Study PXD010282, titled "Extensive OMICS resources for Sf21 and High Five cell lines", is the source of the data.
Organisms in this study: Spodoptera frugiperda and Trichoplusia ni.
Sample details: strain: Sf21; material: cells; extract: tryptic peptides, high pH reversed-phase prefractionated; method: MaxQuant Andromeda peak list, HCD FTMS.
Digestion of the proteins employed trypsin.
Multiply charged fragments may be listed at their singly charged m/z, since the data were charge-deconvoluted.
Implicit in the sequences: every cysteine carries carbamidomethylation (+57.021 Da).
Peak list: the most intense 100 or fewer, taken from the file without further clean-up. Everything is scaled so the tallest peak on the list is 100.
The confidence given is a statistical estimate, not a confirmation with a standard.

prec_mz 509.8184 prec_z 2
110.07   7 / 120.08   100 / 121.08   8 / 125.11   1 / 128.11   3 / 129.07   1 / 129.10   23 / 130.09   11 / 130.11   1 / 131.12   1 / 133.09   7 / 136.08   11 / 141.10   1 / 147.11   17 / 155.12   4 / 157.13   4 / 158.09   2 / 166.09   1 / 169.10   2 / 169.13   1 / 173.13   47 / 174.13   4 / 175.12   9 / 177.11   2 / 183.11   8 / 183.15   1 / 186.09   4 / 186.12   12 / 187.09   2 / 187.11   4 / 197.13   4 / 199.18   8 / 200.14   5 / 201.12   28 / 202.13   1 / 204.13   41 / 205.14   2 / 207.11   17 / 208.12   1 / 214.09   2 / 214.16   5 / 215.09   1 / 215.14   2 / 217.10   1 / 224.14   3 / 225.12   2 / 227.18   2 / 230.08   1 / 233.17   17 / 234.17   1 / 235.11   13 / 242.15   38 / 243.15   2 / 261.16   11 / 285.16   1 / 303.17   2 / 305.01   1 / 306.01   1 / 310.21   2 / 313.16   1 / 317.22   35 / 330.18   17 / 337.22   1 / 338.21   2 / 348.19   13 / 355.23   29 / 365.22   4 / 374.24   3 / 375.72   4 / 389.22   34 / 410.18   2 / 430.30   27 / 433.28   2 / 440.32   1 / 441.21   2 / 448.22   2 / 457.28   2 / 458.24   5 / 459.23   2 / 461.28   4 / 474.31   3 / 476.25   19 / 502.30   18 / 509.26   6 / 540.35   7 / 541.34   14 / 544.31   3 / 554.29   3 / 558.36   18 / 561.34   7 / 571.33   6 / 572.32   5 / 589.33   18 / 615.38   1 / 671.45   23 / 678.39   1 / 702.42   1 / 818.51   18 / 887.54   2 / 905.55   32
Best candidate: ISFLQLIGK (very high)
Modifications: none
Monoisotopic mass: 1017.6223 Da
Precursor mass error: -0.0 ppm
Matched intensity: 83%
Cleavages seen: 8 of 8
Precursor neutral mass: 1017.622 Da
Labelled peaks:
120.08 → imm. F
121.08 → imm. F M+1
129.10 → y1-H2O
130.09 → y1-NH3
130.11 → y1-H2O M+1
147.11 → y1
173.13 → a2
174.13 → a2 M+1
183.11 → b2-H2O
186.12 → y2-H2O
187.11 → y2-NH3
199.18 → internal LI-CO
201.12 → b2
202.13 → b2 M+1
204.13 → y2
205.14 → y2 M+1
207.11 → internal SF-CO
208.12 → internal SF-CO M+1
214.16 → internal LQ-CO
217.10 → internal SF-H2O
227.18 → internal LI
233.17 → internal FL-CO
234.17 → internal FL-CO M+1
235.11 → internal SF
242.15 → internal LQ
243.15 → internal LQ M+1
261.16 → internal FL
317.22 → y3
330.18 → b3-H2O
348.19 → b3
355.23 → internal LQL
389.22 → internal FLQ
430.30 → y4
433.28 → a4
461.28 → b4
476.25 → internal SFLQ
502.30 → internal FLQL
541.34 → y5-NH3
558.36 → y5
561.34 → a5
571.33 → b5-H2O
589.33 → b5
671.45 → y6
702.42 → b6
818.51 → y7
887.54 → y8-H2O
905.55 → y8